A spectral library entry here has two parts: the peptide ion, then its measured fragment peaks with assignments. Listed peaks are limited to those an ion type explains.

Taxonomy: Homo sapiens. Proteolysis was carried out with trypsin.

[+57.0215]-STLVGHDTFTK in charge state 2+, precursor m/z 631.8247
805.386   100.00 y7
904.453   60.06 y8
341.181   51.07 b3-H2O
1017.537   46.19 y9
359.192   24.85 b3
748.365   21.72 y6
228.096   21.62 b2-H2O
496.276   18.54 y4
246.107   17.46 b2
611.303   16.89 y5
509.271   16.54 y9²⁺
623.316   12.87 parent-H2O²⁺ 13C
622.818   12.34 parent-H2O²⁺
559.795   11.85 y10²⁺
1118.583   9.58 y10
767.369   8.28 b7
452.729   8.21 y8²⁺
868.417   8.04 b8
458.261   7.88 b4
395.229   7.00 y3
248.159   6.92 y2
886.445   6.85 y8-H2O
1015.488   6.72 b9
411.162   6.32 int. GHDT
787.374   6.27 y7-H2O
403.195   5.96 y7²⁺
999.522   5.71 y9-H2O
652.342   5.24 b6
1098.527   5.11 b10-H2O
1116.535   4.46 b10
Match probability: 85%